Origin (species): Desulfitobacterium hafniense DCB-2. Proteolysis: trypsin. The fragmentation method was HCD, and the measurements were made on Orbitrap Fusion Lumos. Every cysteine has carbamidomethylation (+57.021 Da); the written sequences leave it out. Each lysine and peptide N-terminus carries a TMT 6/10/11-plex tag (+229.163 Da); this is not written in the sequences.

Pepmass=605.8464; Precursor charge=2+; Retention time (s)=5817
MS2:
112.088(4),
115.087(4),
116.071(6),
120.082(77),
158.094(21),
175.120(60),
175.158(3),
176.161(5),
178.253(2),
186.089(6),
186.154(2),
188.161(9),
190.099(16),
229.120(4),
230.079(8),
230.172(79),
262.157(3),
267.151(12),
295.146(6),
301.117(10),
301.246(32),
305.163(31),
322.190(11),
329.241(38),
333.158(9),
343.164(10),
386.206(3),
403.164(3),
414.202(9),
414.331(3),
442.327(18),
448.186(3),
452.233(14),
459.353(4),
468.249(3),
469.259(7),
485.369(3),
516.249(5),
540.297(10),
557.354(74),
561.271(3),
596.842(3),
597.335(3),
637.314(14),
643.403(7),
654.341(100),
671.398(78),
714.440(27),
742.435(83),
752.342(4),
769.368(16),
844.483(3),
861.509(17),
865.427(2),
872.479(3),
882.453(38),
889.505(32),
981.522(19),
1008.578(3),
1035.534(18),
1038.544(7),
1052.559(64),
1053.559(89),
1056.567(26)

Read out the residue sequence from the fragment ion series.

The precursor sits at m/z 605.8464 with charge 2+, so the neutral mass is 1209.678 Da.

y ladder, read from the C-terminal end, beginning with water plus a proton (19.018):
y1 175.120: +156.102 = R
y2 322.190: +147.070 = F
y3 469.259: +147.069 = F
y4 540.297: +71.038 = A
y5 654.341: +114.044 = N
y6 769.368: +115.027 = D
y7 882.453: +113.085 = L/I
Beyond the last y ion, up to the whole peptide (MH+): 328.23 = V with the terminal +229.16

The b series is read from the N-terminus and starts from a proton (1.007):
b1 329.241: +328.234 = V with the terminal +229.16
b2 442.327: +113.086 = L/I
b3 557.354: +115.027 = D
b4 671.398: +114.044 = N
b5 742.435: +71.037 = A
b6 889.505: +147.070 = F
The last b ion falls 303.17 short of MH+ minus water, which corresponds to a gap consistent with F + R

Matched peptide: VLDNAFFR. Calculated mass: 1209.671 Da. Caveat: nothing in these steps tells L from I.

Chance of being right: 0.99
Assignments: y5 (654.341) | b5 (742.435) | cleaved tag (230.172) | b4 (671.398) | imm(F) (120.082) | b3 (557.354) | y1 (175.120) | b1 (329.241) | y7 (882.453) | b6 (889.505) | a1 (301.246) | y2-NH3 (305.163) | a5 (714.440) | y1-NH3 (158.094) | b2 (442.327) | a6 (861.509) | y6 (769.368) | y5-NH3 (637.314) | y3-NH3 (452.233) | int FF-CO (267.151) | y2 (322.190) | y4 (540.297) | int LDN (343.164) | int DNA (301.117) | int NAF (333.158) | int LDNA (414.202) | int DN (230.079) | a4 (643.403) | y3 (469.259) | int NA (186.089) | int FF (295.146) | imm(R-NH3) (112.088) | y6-NH3 (752.342) | int LD (229.120) | int DNAF (448.186) | parent-NH3(2+) (597.335) | a2 (414.331) | parent-H2O(2+) (596.842) | b6-NH3 (872.479) | y7-NH3 (865.427)